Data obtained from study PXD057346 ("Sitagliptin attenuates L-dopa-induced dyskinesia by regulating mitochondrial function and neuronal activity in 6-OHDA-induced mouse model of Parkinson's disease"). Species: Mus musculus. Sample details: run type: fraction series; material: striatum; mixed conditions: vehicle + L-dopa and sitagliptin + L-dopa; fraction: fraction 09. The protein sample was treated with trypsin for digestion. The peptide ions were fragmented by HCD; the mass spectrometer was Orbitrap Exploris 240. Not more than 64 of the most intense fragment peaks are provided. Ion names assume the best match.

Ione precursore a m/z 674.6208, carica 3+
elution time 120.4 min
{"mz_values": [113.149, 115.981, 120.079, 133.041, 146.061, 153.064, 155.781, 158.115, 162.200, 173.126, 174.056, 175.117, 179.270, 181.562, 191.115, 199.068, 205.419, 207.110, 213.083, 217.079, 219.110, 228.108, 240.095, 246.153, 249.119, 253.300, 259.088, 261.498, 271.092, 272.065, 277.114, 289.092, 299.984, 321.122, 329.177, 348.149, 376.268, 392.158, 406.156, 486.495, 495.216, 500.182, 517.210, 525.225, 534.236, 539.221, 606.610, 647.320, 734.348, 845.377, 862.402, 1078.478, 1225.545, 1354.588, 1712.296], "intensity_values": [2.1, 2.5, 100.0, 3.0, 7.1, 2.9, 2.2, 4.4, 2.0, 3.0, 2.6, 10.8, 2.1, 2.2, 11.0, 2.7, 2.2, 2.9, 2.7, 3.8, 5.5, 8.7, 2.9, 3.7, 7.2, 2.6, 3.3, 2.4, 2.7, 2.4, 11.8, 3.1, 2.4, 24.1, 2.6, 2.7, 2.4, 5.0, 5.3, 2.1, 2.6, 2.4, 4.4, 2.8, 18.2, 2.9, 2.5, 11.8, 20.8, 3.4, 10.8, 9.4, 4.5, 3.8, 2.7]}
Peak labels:
m/z 120.079: immonium F
m/z 133.041: immonium C(cam)
m/z 146.061: a1
m/z 174.056: b1
m/z 175.117: y1
m/z 191.115: internal FA-CO
m/z 199.068: internal SE-H2O
m/z 217.079: internal SE
m/z 219.110: internal FA
m/z 246.153: y2
m/z 249.119: internal FE-CO
m/z 259.088: internal EE
m/z 277.114: internal FE
m/z 289.092: internal C[+57.0215]Q
m/z 321.122: b2
m/z 329.177: internal QSI
m/z 348.149: internal AFE
m/z 392.158: b3
m/z 406.156: internal FEE
m/z 495.216: internal FAFE
m/z 517.210: y4-NH3
m/z 534.236: y4
m/z 539.221: b4
m/z 647.320: y5
m/z 734.348: y6
m/z 845.377: y7-NH3
m/z 862.402: y7
m/z 1078.478: y9
m/z 1225.545: y10
m/z 1354.588: y11
Top hit: [+42.0106]-MFAFEEFSEQSIC[+57.0215]QAR (near certain)
Elemental formula: C88H128N22O29S2
Precursor error: -12.5 ppm
Cleavages seen: 13 of 15
Residues whose order the peaks leave open: S8-E9, C13-Q14